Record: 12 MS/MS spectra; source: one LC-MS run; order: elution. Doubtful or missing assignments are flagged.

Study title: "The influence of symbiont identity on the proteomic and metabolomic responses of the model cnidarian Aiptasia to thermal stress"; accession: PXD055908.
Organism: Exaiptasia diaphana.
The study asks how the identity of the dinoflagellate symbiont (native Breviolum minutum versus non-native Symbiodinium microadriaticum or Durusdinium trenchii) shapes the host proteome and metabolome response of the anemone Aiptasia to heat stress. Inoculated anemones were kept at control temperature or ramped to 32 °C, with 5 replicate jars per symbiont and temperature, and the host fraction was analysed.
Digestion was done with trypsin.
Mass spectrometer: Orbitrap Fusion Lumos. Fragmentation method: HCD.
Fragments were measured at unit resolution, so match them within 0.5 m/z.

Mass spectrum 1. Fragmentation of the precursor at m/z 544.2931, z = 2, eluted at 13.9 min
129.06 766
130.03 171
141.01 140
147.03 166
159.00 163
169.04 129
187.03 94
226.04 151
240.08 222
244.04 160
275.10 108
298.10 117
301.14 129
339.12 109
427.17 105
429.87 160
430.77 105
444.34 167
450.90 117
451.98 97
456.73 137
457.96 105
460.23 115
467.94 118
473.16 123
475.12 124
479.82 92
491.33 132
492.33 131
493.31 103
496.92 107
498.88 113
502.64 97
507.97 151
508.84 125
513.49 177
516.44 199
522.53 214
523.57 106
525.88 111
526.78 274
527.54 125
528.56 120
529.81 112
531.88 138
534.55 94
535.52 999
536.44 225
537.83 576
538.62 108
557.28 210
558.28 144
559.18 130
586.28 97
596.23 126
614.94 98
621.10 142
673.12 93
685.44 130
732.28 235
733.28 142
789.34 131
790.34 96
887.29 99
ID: (cam)-QGIGAEAEKK
Estimated confidence: low, 55%
Alternative assignments: QGIGAE(cam)AEKK (very low, 15%); anything else (very low, 30%)
The peaks do not settle the modification site.
Fragment ions for the first candidate: 147.03 y1, 275.10 y2, 475.12 y4, 732.28 y7, 129.06 y1-H2O, 226.04 b2-NH3, 339.12 b3-NH3, 596.23 b6-NH3, 535.52 prec-H2O^2, 733.28 y7 M+1

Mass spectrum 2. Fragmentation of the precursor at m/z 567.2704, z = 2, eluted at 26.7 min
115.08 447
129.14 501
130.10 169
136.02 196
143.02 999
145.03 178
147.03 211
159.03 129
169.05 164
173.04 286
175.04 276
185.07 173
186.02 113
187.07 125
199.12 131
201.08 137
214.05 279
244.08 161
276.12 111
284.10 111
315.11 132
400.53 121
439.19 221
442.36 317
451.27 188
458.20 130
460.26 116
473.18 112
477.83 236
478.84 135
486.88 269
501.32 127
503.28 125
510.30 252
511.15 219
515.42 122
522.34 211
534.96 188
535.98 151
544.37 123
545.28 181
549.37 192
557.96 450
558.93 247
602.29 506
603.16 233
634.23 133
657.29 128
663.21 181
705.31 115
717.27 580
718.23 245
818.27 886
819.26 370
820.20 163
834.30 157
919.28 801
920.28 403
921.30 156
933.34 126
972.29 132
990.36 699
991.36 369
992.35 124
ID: AAATTDYYTR via the M+1 peak
Estimated confidence: very high, 99%
Fragment ions: 175.04 y1, 276.12 y2, 439.19 y3, 602.29 y4, 717.27 y5, 818.27 y6, 919.28 y7, 460.26 y7^2, 990.36 y8, 143.02 b2, 214.05 b3, 315.11 b4, 115.08 a2, 557.96 prec-H2O^2, 136.02 immonium Y, 603.16 y4 M+1, 718.23 y5 M+1, 819.26 y6 M+1, 920.28 y7 M+1, 991.36 y8 M+1

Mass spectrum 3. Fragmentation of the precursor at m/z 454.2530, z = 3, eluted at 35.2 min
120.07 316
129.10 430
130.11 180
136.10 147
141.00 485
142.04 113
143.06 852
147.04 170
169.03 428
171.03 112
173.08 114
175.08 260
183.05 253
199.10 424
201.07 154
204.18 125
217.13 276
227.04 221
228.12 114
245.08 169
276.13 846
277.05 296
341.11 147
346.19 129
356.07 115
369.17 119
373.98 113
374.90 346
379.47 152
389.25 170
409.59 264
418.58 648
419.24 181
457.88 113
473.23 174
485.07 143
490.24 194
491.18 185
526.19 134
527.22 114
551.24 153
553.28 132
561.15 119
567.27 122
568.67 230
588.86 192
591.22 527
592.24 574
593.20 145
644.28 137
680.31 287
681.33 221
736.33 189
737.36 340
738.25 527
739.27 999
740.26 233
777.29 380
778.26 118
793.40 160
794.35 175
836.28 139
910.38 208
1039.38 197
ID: no peptide assigned

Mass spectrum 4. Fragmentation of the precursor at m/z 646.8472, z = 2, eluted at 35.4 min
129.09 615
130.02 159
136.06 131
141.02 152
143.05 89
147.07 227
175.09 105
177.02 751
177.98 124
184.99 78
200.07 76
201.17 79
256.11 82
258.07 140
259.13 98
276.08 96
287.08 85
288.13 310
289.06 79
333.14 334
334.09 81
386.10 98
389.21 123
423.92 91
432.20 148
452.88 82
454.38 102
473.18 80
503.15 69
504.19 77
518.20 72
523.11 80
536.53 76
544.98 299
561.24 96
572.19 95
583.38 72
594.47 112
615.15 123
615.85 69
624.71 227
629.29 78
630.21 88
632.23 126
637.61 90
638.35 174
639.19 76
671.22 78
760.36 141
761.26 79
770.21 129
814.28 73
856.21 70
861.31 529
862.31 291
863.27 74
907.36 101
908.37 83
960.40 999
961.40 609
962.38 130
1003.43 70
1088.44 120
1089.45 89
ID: (cam)-FKVTQNELEK
Estimated confidence: high, 90%
Fragment ions: 147.07 y1, 276.08 y2, 389.21 y3, 518.20 y4, 632.23 y5, 760.36 y6, 861.31 y7, 960.40 y8, 1088.44 y9, 544.98 y9^2, 333.14 b2, 432.20 b3, 452.88 b7^2, 129.09 y1-H2O, 258.07 y2-H2O, 177.02 a1, 761.26 y6 M+1, 862.31 y7 M+1, 961.40 y8 M+1, 1089.45 y9 M+1

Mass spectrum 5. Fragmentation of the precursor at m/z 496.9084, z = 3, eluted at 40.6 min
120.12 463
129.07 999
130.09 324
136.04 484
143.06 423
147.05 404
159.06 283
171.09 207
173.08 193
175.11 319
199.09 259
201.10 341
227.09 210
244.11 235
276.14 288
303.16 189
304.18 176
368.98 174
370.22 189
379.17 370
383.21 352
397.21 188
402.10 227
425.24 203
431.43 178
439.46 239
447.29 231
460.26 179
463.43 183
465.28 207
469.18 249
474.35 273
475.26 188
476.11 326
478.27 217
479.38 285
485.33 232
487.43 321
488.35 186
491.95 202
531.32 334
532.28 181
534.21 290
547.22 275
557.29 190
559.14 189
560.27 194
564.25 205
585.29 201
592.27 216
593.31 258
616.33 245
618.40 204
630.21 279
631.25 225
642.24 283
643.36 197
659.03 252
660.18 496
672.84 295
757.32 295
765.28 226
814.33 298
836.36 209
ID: (cam)-VFGDAQGPEEVQR
Estimated confidence: moderate, 70%
Alternative assignments: anything else (very low, 30%)
Fragment ions: 175.11 y1, 303.16 y2, 402.10 y3, 531.32 y4, 660.18 y5, 757.32 y6, 379.17 y6^2, 814.33 y7, 593.31 y11^2, 476.11 b4, 547.22 b5, 642.24 y5-H2O, 129.07 a1, 276.14 a2, 120.12 immonium F

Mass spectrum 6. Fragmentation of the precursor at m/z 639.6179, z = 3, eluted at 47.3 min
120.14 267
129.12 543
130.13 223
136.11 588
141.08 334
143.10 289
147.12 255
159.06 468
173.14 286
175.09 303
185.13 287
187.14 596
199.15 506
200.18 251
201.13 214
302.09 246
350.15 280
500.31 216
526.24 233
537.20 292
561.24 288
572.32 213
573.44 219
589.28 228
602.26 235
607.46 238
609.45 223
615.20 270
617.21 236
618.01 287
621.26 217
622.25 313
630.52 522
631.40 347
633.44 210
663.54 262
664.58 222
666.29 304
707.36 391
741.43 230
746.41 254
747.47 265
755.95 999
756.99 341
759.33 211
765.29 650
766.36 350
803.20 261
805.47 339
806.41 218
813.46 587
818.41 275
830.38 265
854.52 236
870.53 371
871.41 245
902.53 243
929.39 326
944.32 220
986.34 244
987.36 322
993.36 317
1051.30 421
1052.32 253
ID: ADDPSSYME(cam)VVEYAQR
Estimated confidence: very low, 25%
Alternative assignments: (cam)-ADDPSSYMEVVEYAQR (very low, 10%); ADD(cam)PSSYMEVVEYAQR (very low, 5%); anything else (low, 60%)
The peaks do not settle the modification site.
Fragment ions for the first candidate: 175.09 y1, 537.20 y4, 666.29 y5, 765.29 y6, 526.24 y8^2, 187.14 b2, 302.09 b3, 617.21 b11-H2O^2, 159.06 a2, 136.11 immonium Y, 766.36 y6 M+1

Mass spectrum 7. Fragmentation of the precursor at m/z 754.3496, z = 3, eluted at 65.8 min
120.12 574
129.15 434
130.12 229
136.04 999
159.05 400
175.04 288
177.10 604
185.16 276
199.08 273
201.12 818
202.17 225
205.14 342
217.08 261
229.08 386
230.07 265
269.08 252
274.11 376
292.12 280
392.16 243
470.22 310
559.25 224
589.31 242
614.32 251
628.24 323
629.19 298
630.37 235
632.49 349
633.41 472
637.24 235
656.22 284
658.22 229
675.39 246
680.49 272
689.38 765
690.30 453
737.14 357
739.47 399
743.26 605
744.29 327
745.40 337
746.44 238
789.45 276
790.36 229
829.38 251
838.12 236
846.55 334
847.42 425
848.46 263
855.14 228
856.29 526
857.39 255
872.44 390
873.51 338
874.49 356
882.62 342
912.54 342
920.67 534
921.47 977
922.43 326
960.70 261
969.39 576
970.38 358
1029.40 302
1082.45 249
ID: GFSEPSDNNC(cam)AILLSWH(cam)EK
Estimated confidence: low, 55%
Alternative assignments: GFSEPSDNNC(cam)AILLSWHE(cam)K (very low, 20%); anything else (very low, 25%)
The peaks do not settle the modification site.
Fragment ions for the first candidate: 470.22 y3, 656.22 y4, 743.26 y5, 856.29 y6, 969.39 y7, 1082.45 y8, 829.38 y13^2, 872.44 y14^2, 920.67 y15^2, 614.32 y15^3, 1029.40 y17^2, 205.14 b2, 292.12 b3, 177.10 a2, 120.12 immonium F, 159.05 immonium W, 744.29 y5 M+1, 857.39 y6 M+1, 970.38 y7 M+1

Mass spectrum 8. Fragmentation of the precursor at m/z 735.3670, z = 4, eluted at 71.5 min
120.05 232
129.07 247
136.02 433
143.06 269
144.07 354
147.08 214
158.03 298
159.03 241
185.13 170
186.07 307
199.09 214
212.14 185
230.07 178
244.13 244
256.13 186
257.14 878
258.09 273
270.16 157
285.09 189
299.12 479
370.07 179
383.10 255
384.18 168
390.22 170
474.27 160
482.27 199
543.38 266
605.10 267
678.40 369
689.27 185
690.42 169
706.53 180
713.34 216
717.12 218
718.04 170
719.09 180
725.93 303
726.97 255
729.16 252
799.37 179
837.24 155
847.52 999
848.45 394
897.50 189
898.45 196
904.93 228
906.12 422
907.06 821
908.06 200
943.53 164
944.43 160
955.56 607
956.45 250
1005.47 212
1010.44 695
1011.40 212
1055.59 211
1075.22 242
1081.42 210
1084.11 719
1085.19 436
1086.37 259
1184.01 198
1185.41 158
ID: NAILC(cam)SIGTVTDPNAH(cam)HDFVTSGVLDK
Estimated confidence: very low, 30%
Alternative assignments: NAILC(cam)SIGTVTDPNAHH(cam)DFVTSGVLDK (very low, 30%); NAILC(cam)SIGTVTDPNAHHD(cam)FVTSGVLDK (very low, 10%); anything else (very low, 30%)
The peaks do not settle the modification site.
Fragment ions for the first candidate: 147.08 y1, 474.27 y4, 706.53 y12^2, 799.37 y14^2, 847.52 y15^2, 904.93 y16^2, 955.56 y17^2, 1005.47 y18^2, 1055.59 y19^2, 1084.11 y20^2, 1184.01 y22^2, 186.07 b2, 299.12 b3, 729.16 b14^2, 129.07 y1-H2O, 244.13 y2-H2O, 158.03 a2, 120.05 immonium F

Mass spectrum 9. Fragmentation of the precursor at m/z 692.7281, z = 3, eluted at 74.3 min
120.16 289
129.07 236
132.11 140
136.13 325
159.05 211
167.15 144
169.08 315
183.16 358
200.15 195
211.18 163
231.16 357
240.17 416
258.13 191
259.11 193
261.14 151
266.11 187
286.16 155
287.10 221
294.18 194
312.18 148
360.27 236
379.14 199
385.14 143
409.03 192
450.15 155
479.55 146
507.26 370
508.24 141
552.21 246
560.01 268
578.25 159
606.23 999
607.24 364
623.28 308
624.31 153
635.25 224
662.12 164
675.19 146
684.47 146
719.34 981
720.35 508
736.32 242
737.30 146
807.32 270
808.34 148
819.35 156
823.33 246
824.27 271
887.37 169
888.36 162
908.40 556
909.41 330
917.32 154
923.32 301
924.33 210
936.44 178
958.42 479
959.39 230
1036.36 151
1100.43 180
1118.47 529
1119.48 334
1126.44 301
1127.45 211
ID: (cam)-HAIQVIPAAPITALAYQNK
Estimated confidence: low, 45%
Alternative assignments: H(cam)AIQVIPAAPITALAYQNK (very low, 30%); anything else (very low, 25%)
The peaks do not settle the modification site.
Fragment ions for the first candidate: 261.14 y2, 552.21 y4, 623.28 y5, 312.18 y5^2, 736.32 y6, 807.32 y7, 908.40 y8, 1118.47 y10, 560.01 y10^2, 266.11 b2, 379.14 b3, 507.26 b4, 606.23 b5, 719.34 b6, 360.27 b6^2, 887.37 b8, 958.42 b9, 635.25 b12^2, 129.07 y1-H2O, 578.25 a5, 136.13 immonium Y, 508.24 b4 M+1, 607.24 b5 M+1, 624.31 y5 M+1, 720.35 b6 M+1, 737.30 y6 M+1, 808.34 y7 M+1, 909.41 y8 M+1, 959.39 b9 M+1, 1119.48 y10 M+1

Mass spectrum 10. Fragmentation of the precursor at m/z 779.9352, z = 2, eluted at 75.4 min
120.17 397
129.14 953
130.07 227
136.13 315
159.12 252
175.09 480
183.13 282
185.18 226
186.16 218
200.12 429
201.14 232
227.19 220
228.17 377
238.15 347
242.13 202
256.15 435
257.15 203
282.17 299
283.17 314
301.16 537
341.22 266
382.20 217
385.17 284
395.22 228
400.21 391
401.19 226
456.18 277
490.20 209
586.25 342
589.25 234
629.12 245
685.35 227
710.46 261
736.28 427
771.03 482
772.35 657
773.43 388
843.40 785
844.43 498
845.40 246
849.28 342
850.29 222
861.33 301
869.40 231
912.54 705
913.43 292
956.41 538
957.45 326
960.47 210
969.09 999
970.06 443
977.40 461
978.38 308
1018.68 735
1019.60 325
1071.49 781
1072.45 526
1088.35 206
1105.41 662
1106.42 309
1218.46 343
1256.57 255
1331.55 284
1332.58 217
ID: QVLLQQLFVEE(cam)R
Estimated confidence: low, 40%
Alternative assignments: QVLLQQLFVE(cam)ER (very low, 35%); anything else (very low, 25%)
The peaks do not settle the modification site.
Fragment ions for the first candidate: 175.09 y1, 490.20 y3, 589.25 y4, 736.28 y5, 849.28 y6, 977.40 y7, 1105.41 y8, 1218.46 y9, 1331.55 y10, 228.17 b2, 341.22 b3, 710.46 b6, 960.47 y7-NH3, 200.12 a2, 771.03 prec-H2O^2, 120.17 immonium F, 850.29 y6 M+1, 978.38 y7 M+1, 1106.42 y8 M+1, 1332.58 y10 M+1

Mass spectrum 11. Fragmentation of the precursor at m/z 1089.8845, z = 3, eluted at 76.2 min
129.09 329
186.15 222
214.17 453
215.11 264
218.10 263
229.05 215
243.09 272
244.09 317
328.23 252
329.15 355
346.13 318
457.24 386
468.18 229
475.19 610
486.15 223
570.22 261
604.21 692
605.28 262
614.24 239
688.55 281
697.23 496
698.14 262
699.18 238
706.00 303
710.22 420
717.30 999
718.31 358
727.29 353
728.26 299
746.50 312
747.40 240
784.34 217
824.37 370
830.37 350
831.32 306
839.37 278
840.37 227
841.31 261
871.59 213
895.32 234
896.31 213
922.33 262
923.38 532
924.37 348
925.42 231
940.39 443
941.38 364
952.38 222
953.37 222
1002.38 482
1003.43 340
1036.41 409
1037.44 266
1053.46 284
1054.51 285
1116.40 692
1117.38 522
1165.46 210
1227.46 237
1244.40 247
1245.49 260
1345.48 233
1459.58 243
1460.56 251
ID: QLEDKINVLENNVGELNTQND(cam)ILEEQAK
Estimated confidence: high, 90%
Fragment ions: 218.10 y2, 346.13 y3, 475.19 y4, 604.21 y5, 717.30 y6, 830.37 y7, 1002.38 y8, 1116.40 y9, 1244.40 y10, 1345.48 y11, 1459.58 y12, 186.15 b3^2, 486.15 b4, 614.24 b5, 727.29 b6, 841.31 b7, 940.39 b8, 1053.46 b9, 706.00 b12^2, 784.34 b14^2, 129.09 y1-H2O, 1227.46 y10-NH3, 468.18 b4-H2O, 824.37 b7-NH3, 923.38 b8-NH3, 1165.46 b10-NH3, 839.37 b15-H2O^2, 214.17 a2, 922.33 b8-H2O or y24-H2O^3, 605.28 y5 M+1, 718.31 y6 M+1, 924.37 b8-NH3 M+1, 1003.43 y8 M+1, 1117.38 y9 M+1, 1460.56 y12 M+1

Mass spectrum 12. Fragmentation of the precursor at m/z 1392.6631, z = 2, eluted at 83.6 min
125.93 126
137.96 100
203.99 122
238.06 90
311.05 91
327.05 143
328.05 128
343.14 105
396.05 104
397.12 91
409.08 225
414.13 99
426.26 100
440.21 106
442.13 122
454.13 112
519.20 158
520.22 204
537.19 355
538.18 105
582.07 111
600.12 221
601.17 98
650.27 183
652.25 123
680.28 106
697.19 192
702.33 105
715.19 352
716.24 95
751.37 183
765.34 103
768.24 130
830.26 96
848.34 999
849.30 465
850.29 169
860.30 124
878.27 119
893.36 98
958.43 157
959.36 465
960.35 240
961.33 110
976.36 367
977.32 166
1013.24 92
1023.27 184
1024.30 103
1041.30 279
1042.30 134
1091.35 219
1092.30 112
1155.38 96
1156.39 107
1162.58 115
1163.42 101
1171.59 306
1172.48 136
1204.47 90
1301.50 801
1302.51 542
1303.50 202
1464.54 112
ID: VDLNPGSATADDYYPLDQPTIQFDK via the M+1 peak
Estimated confidence: very high, 99%
Fragment ions: 409.08 y3, 537.19 y4, 650.27 y5, 751.37 y6, 848.34 y7, 976.36 y8, 1091.35 y9, 1204.47 y10, 1301.50 y11, 1171.59 y21^2, 328.05 b3, 442.13 b4, 1041.30 b11, 1156.39 b12, 519.20 y4-H2O, 520.22 y4-NH3, 958.43 y8-H2O, 959.36 y8-NH3, 1023.27 b11-H2O, 414.13 a4, 1464.54 y12 or b14-H2O, 538.18 y4 M+1, 849.30 y7 M+1, 960.35 y8-NH3 M+1, 977.32 y8 M+1, 1042.30 b11 M+1, 1092.30 y9 M+1, 1302.51 y11 M+1